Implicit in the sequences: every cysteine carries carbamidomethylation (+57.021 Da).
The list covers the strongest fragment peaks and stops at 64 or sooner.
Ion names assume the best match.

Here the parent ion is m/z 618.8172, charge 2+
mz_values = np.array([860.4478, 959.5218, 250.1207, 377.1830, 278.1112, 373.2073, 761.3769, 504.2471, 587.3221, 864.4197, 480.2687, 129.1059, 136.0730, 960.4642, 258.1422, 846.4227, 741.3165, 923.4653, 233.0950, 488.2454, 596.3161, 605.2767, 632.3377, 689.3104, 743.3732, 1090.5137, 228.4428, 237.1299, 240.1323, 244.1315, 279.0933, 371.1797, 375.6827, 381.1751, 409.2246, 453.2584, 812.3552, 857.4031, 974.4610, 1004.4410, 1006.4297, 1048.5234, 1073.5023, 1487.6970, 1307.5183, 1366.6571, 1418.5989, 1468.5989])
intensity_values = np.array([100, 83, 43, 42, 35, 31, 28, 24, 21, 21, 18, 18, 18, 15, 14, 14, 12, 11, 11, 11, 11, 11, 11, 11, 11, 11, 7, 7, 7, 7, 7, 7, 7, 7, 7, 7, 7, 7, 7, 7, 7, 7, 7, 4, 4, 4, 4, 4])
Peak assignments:
y3 +PEK: 373.2073
y4 +M: 504.2471
y5 +K: 632.3377
y6 +E: 761.3769
y7 +V: 860.4478
y8 +V: 959.5218
y8²⁺: 480.2687
b2 +NY: 278.1112
b3 +V: 377.1830
b5 +VE: 605.2767
b7 +KM: 864.4197
b9 +PE: 1090.5137
y2-H2O: 258.1422
y6-H2O: 743.3732
b7-H2O: 846.4227
b9-NH3: 1073.5023
a2: 250.1207
Y immonium: 136.0730
Best candidate: NYVVEKMPEK (99%)
Mods: none
Formula: C55H89N13O17S
Calculated monoisotopic mass: 1235.6220 Da
Mass error: -1.7 ppm
Intensity explained: 68%
Bond coverage: 7 of 9
Protein: Amine oxidase (IL4I1, A0A8D0TQD1)

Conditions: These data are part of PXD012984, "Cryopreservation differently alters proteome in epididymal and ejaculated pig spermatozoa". Derived from Sus scrofa domesticus. Sample conditions: material: spermatozoa. Proteins were cut into peptides with trypsin. Tandem mass spectra were obtained on TripleTOF 5600.